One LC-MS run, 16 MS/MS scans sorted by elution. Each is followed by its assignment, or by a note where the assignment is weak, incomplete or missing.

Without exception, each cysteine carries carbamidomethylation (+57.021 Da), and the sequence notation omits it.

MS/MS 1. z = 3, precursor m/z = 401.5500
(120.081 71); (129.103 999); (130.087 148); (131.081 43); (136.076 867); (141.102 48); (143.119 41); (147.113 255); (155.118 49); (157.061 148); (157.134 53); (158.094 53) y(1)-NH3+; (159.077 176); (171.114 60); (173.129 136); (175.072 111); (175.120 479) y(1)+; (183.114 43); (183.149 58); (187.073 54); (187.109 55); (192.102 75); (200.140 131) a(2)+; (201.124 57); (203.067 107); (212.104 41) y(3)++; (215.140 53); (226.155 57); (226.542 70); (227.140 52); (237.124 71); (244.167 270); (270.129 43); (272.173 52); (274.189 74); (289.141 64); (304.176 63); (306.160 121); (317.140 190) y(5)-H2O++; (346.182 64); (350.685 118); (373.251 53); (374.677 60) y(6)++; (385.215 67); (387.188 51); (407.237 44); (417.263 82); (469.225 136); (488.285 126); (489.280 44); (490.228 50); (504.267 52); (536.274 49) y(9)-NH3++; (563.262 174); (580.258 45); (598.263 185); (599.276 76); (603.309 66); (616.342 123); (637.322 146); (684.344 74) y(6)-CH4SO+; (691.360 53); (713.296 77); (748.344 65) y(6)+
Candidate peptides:
1. NIKVPNNTM[+15.9949]R - 35%
2. SERVIDINEK - 10%
The fragments do not clearly separate these candidates.
Neutral mass: 1201.628 Da

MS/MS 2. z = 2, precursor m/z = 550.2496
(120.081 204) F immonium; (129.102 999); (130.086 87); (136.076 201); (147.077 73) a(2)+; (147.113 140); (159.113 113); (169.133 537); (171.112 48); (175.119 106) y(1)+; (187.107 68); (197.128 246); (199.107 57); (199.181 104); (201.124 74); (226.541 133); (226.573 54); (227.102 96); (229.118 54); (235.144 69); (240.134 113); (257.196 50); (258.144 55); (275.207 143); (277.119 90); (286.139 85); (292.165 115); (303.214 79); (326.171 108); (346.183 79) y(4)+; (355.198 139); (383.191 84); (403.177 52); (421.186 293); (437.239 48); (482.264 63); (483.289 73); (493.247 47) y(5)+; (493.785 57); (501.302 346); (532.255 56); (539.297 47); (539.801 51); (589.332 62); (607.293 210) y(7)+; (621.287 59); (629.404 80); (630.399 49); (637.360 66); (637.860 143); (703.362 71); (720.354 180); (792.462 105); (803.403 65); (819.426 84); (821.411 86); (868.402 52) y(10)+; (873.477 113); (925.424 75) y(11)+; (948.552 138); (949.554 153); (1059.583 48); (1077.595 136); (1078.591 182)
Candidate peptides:
1. SSGGGFGGFGGGR - 90%
Modified residues: none
Mass error: +0.3 ppm
Neutral mass: 1098.485 Da
Stretches of unproven order: G4-F6

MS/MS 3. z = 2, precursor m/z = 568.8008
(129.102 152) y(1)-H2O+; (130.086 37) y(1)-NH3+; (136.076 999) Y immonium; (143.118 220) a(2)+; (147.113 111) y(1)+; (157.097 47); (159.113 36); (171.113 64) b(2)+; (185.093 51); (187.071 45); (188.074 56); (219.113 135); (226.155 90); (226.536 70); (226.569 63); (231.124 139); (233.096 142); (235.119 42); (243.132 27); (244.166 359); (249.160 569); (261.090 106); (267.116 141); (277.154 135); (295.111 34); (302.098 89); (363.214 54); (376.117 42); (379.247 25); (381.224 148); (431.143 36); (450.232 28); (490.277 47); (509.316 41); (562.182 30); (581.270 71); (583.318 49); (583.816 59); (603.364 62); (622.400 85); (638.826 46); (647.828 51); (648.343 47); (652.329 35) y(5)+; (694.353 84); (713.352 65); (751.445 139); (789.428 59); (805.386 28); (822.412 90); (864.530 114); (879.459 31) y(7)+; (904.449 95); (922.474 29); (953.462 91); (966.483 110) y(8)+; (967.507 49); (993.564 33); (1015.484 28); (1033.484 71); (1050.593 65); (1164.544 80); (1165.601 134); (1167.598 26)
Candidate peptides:
1. AVSNLNEYVK - 90%
Modified residues: none
Mass error: -0.3 ppm
Neutral mass: 1135.587 Da
Stretches of unproven order: A1-V2, N4-L5, N6-V9
Further peaks fit a co-eluting peptide: LYMEDGEIELKHPK [z=3] - y(2)+ 244.166, b(2)+ 277.154, y(3)+ 381.224, y(4)+ 509.316, y(5)+ 622.400, y(6)+ 751.445, y(7)+ 864.530, y(9)+ 1050.593

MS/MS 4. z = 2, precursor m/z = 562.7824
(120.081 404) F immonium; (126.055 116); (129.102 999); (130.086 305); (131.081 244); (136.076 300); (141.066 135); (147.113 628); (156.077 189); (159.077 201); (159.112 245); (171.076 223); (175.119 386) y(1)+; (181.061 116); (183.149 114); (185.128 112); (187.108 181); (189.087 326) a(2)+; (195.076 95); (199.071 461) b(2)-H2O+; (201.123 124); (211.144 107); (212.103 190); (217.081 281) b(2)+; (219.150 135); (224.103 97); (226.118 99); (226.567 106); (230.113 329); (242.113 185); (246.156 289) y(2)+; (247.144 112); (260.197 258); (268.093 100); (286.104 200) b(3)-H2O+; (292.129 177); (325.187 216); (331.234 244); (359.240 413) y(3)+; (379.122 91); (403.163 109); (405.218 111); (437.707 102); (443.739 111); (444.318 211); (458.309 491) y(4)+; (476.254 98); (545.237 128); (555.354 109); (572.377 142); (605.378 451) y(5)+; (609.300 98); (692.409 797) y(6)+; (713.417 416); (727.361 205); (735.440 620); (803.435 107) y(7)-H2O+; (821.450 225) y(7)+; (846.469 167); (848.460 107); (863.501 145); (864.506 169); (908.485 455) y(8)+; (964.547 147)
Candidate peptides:
1. ESSESFVIAR - 99%
Modified residues: none
Mass error: -0.6 ppm
Neutral mass: 1123.550 Da
Stretches of unproven order: E1-S2

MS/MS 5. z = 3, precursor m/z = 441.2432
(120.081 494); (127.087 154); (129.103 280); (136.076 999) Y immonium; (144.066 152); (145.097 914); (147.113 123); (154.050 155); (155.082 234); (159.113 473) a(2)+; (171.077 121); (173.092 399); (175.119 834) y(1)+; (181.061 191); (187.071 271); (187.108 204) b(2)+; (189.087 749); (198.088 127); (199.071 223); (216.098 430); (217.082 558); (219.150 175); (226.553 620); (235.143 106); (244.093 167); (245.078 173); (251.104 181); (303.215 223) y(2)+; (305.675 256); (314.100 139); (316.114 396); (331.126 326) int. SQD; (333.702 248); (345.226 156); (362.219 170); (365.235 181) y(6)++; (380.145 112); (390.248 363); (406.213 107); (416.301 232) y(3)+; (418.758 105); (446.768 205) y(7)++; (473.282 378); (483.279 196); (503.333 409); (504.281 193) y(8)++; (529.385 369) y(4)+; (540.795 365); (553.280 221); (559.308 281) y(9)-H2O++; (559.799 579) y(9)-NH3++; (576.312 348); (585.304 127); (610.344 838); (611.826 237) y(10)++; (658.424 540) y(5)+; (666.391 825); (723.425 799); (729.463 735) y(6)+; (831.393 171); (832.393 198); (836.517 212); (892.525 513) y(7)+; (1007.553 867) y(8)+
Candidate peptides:
1. VSQDYAELLKR - 99%
Modified residues: none
Mass error: +3.0 ppm
Neutral mass: 1320.708 Da
Stretches of unproven order: none

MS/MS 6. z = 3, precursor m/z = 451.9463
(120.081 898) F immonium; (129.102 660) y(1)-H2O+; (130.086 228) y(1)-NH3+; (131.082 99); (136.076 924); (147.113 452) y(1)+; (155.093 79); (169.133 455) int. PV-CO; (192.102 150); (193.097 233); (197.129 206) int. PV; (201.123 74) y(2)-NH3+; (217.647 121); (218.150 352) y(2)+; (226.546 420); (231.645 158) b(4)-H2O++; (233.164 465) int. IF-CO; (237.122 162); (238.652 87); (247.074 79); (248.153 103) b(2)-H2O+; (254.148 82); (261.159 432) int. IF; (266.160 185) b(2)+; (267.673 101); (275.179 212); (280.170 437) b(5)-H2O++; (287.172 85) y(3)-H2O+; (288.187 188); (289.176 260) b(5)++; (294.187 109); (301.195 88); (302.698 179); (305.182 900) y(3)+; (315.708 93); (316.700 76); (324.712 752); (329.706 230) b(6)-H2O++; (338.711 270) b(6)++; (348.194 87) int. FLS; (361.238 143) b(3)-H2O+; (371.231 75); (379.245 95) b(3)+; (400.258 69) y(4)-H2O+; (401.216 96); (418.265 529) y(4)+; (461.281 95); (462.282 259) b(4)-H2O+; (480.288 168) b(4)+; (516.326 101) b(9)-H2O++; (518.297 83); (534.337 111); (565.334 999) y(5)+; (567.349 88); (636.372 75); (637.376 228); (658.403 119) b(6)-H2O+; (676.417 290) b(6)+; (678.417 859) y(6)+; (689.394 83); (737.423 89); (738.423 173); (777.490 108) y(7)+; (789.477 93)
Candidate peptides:
1. HKLTPVIFLSAK - 99%
Modified residues: none
Mass error: -0.7 ppm
Neutral mass: 1352.817 Da
Stretches of unproven order: H1-K2

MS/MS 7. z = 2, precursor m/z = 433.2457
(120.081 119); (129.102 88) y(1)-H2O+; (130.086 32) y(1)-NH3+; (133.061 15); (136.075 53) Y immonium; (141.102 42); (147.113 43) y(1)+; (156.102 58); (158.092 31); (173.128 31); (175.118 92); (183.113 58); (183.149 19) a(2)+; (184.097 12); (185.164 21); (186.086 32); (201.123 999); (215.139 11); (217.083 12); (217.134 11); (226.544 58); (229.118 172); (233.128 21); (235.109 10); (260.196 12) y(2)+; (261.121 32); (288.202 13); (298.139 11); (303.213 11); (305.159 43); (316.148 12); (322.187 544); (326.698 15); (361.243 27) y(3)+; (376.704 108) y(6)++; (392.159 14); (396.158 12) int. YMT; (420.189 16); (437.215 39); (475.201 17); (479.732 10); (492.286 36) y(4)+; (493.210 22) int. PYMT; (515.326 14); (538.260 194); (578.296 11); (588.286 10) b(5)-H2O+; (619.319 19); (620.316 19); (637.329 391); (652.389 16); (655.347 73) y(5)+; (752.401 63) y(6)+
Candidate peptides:
1. LPYMTLK - 99%
Modified residues: none
Mass error: -1.2 ppm
Neutral mass: 864.477 Da
Stretches of unproven order: none

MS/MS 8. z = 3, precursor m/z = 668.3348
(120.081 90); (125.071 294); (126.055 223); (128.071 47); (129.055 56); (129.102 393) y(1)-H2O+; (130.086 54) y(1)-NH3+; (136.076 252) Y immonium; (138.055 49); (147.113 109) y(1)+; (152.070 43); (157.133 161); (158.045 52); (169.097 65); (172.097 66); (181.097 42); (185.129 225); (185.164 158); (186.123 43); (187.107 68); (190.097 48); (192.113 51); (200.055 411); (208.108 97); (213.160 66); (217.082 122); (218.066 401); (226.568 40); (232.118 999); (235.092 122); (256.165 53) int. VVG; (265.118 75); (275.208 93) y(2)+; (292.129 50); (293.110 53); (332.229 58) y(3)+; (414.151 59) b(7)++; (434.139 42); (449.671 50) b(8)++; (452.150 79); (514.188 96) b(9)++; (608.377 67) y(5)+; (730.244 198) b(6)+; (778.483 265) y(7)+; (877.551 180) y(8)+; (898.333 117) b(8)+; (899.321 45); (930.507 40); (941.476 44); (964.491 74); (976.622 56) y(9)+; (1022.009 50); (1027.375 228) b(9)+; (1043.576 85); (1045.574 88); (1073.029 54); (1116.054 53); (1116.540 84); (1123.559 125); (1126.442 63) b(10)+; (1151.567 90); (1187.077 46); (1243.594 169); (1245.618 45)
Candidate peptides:
1. CSHETDPAEVVGIYIGKK - 99%
Modified residues: only the fixed ones
Mass error: -0.2 ppm
Neutral mass: 2001.983 Da
Stretches of unproven order: C1-D6, G12-I13, Y14-I15

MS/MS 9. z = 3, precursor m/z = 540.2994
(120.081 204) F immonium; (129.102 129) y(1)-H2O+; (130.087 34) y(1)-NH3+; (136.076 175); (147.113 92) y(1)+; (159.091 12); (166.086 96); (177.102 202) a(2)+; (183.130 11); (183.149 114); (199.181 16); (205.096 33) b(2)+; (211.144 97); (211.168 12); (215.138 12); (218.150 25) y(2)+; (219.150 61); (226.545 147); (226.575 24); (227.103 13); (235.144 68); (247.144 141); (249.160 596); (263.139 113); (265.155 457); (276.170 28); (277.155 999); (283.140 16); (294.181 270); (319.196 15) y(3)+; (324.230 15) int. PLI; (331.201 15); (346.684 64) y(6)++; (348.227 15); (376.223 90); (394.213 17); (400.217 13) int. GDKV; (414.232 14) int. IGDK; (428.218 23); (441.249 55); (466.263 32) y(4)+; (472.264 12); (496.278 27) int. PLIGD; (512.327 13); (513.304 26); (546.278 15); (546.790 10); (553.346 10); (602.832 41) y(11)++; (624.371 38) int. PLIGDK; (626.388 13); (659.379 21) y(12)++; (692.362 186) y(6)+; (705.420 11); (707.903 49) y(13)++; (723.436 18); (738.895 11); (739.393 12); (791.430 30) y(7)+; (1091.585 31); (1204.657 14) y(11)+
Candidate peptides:
1. GFPLIGDKVPEFTAK - 99%
Modified residues: none
Mass error: -0.2 ppm
Neutral mass: 1617.876 Da
Stretches of unproven order: G1-F2, I5-K8, P10-E11

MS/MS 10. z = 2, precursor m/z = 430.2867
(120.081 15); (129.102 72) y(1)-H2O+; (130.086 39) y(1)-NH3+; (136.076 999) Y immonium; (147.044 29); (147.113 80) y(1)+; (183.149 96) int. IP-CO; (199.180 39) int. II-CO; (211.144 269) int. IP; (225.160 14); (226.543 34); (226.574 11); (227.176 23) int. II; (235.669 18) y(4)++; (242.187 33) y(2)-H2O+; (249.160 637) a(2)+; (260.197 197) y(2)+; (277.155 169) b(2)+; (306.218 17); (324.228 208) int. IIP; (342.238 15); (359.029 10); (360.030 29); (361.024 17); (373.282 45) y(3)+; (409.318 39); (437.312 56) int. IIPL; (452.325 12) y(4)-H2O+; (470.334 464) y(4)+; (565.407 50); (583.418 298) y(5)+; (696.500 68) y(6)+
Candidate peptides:
1. YIIPLLK - 99%
Modified residues: none
Mass error: +1.1 ppm
Neutral mass: 858.559 Da
Stretches of unproven order: none

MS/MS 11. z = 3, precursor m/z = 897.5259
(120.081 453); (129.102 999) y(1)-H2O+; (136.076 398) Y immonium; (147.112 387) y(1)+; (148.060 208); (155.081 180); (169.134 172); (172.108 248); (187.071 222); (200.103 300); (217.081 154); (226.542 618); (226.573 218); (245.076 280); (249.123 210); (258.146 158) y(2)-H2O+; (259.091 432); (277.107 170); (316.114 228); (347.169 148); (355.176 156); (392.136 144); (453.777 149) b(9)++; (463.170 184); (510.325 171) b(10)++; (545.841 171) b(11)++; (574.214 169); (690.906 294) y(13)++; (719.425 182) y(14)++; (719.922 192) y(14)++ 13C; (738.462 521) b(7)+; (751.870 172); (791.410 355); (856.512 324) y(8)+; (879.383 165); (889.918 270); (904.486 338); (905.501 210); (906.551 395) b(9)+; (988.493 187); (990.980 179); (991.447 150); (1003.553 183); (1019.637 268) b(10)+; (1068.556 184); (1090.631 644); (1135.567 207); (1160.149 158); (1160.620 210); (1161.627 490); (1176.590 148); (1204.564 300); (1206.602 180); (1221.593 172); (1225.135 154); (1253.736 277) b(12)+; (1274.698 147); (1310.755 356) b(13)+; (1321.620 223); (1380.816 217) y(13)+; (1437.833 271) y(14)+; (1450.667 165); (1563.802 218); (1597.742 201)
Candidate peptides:
1. LRAQGVIPAIAYGPGLEKPVSLALEK - 90%
Modified residues: none
Mass error: +1.0 ppm
Neutral mass: 2689.556 Da
Stretches of unproven order: L1-I7, P8-A9, P14-K18, P19-E25

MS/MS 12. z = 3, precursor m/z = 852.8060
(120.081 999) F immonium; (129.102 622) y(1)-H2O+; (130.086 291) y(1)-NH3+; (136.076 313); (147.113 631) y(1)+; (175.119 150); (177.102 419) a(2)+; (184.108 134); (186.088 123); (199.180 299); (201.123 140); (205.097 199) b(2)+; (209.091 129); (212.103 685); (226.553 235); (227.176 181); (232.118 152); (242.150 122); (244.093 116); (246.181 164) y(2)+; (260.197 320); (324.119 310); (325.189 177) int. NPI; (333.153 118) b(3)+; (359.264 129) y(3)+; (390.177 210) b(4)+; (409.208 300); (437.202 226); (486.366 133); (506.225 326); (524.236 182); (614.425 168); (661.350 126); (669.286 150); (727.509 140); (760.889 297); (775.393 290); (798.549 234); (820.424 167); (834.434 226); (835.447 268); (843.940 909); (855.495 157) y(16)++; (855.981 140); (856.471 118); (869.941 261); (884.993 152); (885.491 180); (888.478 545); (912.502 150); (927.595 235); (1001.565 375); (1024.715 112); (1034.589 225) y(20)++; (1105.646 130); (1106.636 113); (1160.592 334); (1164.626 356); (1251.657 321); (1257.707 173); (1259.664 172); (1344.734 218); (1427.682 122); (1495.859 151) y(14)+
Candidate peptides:
1. GFQGVSGTITIDANGNPIKDVIIVK - 90%
Modified residues: none
Mass error: +0.1 ppm
Neutral mass: 2555.396 Da
Stretches of unproven order: G1-F2, S6-I9, T10-I11, D12-I22
Further peaks fit a co-eluting peptide: QPDLSYIINSANEIK [z=2] - y(2)+ 260.197, y(6)+ 661.350, y(7)+ 775.393, y(8)+ 888.478, y(9)+ 1001.565, y(10)+ 1164.626, y(11)+ 1251.657

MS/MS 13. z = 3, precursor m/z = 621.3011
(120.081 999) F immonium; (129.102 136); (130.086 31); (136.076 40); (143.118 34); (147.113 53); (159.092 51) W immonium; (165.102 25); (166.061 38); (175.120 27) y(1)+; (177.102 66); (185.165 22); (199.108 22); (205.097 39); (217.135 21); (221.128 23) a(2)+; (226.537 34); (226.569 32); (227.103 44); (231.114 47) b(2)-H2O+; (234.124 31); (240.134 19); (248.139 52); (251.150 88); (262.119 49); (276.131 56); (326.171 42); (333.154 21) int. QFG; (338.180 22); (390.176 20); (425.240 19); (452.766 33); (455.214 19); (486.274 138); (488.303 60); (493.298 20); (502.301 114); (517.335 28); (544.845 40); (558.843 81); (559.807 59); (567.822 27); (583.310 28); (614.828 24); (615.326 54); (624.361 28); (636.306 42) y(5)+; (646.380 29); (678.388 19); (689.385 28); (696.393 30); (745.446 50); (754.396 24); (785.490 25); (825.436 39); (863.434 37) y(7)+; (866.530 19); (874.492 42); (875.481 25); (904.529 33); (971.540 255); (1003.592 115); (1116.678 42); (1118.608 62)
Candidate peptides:
1. FTWTTNTFNIEQFGR - 60%
Neutral mass: 1860.881 Da

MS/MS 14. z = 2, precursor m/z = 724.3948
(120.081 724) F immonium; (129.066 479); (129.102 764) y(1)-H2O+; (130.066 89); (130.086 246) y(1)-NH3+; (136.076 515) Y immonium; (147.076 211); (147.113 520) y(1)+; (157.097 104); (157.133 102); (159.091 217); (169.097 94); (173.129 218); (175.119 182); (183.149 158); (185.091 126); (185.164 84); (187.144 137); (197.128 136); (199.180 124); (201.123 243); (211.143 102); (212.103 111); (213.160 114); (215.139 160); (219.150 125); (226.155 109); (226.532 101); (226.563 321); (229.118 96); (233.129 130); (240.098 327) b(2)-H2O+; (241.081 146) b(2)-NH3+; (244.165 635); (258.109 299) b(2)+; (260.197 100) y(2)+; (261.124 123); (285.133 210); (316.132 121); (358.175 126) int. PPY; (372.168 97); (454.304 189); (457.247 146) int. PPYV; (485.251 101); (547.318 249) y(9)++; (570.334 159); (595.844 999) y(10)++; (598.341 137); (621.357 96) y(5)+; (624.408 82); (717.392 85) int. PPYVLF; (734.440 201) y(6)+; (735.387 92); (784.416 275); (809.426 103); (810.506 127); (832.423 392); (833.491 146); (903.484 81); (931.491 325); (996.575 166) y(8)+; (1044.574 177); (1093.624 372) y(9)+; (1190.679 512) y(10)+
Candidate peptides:
1. EQPPYVLFDVIK - 99%
Modified residues: none
Mass error: -0.6 ppm
Neutral mass: 1446.775 Da
Stretches of unproven order: E1-Q2, Y5-V6, F8-V10
Further peaks fit a co-eluting peptide: FHSLIWPAM[+15.9949]LM[+15.9949]SVGLPLPK [z=3] - y(2)+ 244.165, b(2)+ 285.133, b(3)+ 372.168, y(4)+ 454.304, b(4)+ 485.251, y(6)+ 624.408, b(6)+ 784.416, y(8)+ 810.506

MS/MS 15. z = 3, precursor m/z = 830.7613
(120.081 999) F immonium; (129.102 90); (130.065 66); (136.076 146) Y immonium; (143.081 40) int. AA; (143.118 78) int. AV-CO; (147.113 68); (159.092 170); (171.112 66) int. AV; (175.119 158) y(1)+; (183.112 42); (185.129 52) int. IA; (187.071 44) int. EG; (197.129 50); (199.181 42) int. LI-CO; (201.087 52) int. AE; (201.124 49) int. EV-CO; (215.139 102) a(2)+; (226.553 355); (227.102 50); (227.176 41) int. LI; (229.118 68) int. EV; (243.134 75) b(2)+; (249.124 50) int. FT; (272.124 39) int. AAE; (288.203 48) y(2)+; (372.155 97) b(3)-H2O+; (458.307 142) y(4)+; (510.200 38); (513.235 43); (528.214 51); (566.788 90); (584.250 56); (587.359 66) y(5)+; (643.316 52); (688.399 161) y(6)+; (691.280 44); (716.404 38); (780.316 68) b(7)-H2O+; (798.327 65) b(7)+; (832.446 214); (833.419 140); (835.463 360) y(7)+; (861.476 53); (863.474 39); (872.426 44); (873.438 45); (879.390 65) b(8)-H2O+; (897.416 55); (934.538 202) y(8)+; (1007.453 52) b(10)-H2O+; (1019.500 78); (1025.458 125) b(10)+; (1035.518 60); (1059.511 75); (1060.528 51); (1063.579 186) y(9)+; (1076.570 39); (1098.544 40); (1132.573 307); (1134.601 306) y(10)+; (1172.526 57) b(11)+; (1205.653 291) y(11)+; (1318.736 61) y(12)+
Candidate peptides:
1. EIM[+15.9949]SSYAVAGFIAAEVFTEGLIR - 99%
Modified residues: oxidation on M3
Mass error: +4.4 ppm
Neutral mass: 2489.262 Da
Stretches of unproven order: E1-I2, M3-A7, V8-G10, G20-L21

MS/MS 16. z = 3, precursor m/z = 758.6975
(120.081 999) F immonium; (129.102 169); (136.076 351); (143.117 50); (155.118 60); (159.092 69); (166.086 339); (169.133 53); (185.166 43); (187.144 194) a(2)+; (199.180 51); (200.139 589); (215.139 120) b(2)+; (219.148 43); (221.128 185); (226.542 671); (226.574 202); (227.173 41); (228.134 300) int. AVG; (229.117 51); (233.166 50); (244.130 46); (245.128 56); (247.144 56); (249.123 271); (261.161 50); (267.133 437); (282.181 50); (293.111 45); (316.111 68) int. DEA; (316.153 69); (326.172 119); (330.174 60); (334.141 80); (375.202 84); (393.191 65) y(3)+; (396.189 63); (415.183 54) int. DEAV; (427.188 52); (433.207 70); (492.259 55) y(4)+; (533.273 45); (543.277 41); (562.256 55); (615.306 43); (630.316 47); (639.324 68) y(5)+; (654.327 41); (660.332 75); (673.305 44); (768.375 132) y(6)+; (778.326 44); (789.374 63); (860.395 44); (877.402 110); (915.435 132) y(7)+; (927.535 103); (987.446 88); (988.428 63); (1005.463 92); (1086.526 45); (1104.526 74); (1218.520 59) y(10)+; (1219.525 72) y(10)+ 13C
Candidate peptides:
1. TLDEAVKEAVGDMFEFVMSR - 90%
Modified residues: none
Mass error: -0.1 ppm
Neutral mass: 2273.071 Da
Stretches of unproven order: T1-L2, D3-V10, G11-M13, M18-R20

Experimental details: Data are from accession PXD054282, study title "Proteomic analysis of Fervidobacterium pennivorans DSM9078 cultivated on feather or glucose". The biological material was derived from Fervidobacterium pennivorans DSM 9078. Experimental condition: strain: DSM 9078; genome: CP003260. Proteins were cut into peptides with trypsin. Measured on Orbitrap Exploris 480.